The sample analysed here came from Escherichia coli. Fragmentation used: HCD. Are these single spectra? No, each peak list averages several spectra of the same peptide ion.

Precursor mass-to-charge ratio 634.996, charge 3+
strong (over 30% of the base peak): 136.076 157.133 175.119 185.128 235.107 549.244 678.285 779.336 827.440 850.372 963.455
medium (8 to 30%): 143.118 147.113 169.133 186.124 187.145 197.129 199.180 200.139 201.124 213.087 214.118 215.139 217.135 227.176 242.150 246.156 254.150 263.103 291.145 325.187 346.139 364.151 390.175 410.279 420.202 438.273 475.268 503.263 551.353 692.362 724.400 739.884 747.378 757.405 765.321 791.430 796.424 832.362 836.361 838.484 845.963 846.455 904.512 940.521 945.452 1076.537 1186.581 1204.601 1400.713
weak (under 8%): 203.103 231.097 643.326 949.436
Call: ALGGGFPVGALLATEEC(pam)AR, 99%
Mods: propionamide on C17
Calculated mass: 1901.9669 Da
Matched intensity: 68%
Stretches of unproven order: A1-L2, G4-F6, P7-V8, G9-A10
Fragment assignments: a2 (157.133), PV-CO internal (169.133), y1 (175.119), b2 (185.128), PV internal (197.129), LL-CO internal (199.180), TE-CO internal (203.103), TE-H2O internal (213.087), LL internal (227.176), TE internal (231.097), b3 (242.150), y2 (246.156), PVG internal (254.150), PVGA internal (325.187), y6²⁺ (390.175), y3 (420.202), PVGAL internal (438.273), a6 (475.268), b6 (503.263), y4 (549.244), PVGALL internal (551.353), y12-H2O²⁺ (643.326), y5 (678.285), y6 (779.336), b10 (827.440), y7-H2O (832.362), y7 (850.372), b11 (940.521), y8-H2O (945.452), y8 (963.455), y9 (1076.537), y11-H2O (1186.581), y11 (1204.601), y13 (1400.713)